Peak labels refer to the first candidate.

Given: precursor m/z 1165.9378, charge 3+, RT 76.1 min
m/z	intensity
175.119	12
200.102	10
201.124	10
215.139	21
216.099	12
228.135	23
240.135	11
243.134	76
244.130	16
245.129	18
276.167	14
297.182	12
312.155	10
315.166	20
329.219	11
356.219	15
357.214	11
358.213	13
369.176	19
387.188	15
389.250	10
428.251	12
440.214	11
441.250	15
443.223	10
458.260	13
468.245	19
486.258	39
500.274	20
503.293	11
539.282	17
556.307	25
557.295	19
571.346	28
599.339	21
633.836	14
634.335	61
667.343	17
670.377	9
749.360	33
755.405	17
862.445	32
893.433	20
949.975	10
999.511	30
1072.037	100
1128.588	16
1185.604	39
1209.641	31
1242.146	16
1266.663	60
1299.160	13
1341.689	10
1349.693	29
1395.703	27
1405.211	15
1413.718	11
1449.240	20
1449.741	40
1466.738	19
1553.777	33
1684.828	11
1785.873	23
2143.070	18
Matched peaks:
175.119  y1 +R
276.167  y2 +T
389.250  y3 +I
503.293  y4 +N
634.335  y5 +M
749.360  y6 +D
862.445  y7 +L
999.511  y8 +H
1209.641  y10 +PL
1266.663  y11 +G
633.836  y11++
1395.703  y12 +E
1466.738  y13 +A
1553.777  y14 +S
1684.828  y15 +M
1785.873  y16 +T
893.433  y16++
949.975  y17++ +I
2143.070  y19 +PF
1072.037  y19++
1128.588  y20++ +L
1185.604  y21++ +N
1242.146  y22++ +I
1299.160  y23++ +N
1349.693  y24++ +T
1413.718  y25++ +Q
1449.240  y26++ +A
243.134  b2 +IE
356.219  b3 +L
500.274  b5 +SG
599.339  b6 +V
670.377  b7 +A
1405.211  y25-NH3++
215.139  a2
571.346  a6
200.102  int(AQ)
201.124  int(LS)
216.099  int(TN)
228.135  int(NI)
244.130  int(SGV)
245.129  int(PF)
315.166  int(SGVA)
357.214  int(LSGV)
358.213  int(LPF)
387.188  int(ELSG)
443.223  int(TNIN)
1449.741  y26++ M+1
Candidate: IELSGVAQTNINLPFITMSAEGPLHLDMNITR (very strong)
Modified residues: none | Formula: C153H251N41O48S2 | Theoretical neutral mass: 3494.7902 Da | Matched intensity: 80% | Bonds covered: 27 of 31 | Neutral mass: 3494.792 Da

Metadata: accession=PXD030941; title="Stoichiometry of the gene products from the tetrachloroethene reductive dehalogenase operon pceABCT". The sample was taken from Dehalobacter restrictus. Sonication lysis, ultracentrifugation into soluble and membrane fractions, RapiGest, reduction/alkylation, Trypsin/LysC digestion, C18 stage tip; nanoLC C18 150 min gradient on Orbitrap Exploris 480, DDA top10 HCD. The sample was digested using trypsin. Run on Orbitrap Exploris 480, fragmented with HCD.